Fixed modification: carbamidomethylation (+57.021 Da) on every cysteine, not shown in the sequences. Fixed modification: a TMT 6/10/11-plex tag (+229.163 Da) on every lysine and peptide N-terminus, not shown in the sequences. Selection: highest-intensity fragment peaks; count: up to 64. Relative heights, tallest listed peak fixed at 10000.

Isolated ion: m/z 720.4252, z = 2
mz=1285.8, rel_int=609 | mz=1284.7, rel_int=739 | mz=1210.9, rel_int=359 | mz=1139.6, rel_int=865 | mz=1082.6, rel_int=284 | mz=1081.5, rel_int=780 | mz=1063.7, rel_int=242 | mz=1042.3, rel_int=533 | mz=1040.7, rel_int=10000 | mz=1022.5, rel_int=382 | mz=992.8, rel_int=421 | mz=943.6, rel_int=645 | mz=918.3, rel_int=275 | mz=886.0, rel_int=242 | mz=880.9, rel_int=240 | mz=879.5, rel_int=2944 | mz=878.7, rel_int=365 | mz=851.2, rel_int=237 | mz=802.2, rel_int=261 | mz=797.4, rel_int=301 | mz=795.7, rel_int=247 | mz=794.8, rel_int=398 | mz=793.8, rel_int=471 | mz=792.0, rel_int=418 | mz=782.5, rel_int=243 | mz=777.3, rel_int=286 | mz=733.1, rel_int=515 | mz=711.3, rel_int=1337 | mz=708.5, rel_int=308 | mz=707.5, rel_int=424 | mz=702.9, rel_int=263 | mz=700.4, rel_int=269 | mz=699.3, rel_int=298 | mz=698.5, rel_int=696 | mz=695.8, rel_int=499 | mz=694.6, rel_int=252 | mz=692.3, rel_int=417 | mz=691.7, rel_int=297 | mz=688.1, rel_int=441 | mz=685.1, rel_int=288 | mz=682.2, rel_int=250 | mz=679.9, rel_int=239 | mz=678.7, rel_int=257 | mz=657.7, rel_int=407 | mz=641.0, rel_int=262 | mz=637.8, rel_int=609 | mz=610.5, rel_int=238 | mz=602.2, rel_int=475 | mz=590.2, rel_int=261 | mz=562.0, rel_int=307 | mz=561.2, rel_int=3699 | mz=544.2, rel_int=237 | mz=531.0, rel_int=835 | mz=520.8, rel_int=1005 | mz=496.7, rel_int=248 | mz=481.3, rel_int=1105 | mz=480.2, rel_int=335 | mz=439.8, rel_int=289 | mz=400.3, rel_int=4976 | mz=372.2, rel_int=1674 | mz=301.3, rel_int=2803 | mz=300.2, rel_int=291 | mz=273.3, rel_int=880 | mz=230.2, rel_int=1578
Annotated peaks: 1040.7: y10 | 400.3: b2 | 561.2: y5 | 879.5: b7 | 301.3: b1 | 372.2: a2 | 711.3: prec-H2O++ | 520.8: y10++ | 273.3: a1 | 1139.6: y11 | 943.6: y9 | 707.5: b5 | 1022.5: y10-H2O | 1063.7: b9
Possible sequences:
1. AVPPLGDLATTR - secure
PTMs: only the fixed ones
Elemental formula: C61[13C]4H111N16[15N]O19
Calculated mass: 1438.8347 Da
Mass error: +0.8 ppm
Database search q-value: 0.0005
Source protein: DnaJ subfamily C member 2 (PAPYR_7162, A0ABQ8UIU4)
Taxon: Paratrimastix pyriformis

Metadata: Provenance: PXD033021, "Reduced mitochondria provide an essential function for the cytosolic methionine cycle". Source organism: Paratrimastix pyriformis. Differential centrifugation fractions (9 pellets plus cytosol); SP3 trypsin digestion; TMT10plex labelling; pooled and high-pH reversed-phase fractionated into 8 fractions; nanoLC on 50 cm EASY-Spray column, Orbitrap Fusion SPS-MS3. Conditions of this sample: material: cells; tmt channels: differential centrifugation subcellular fractions (LOPIT). Proteins were subjected to digestion with trypsin. Instrument: Orbitrap Fusion, CID. The fragment scans are low resolution (about ±0.5 m/z).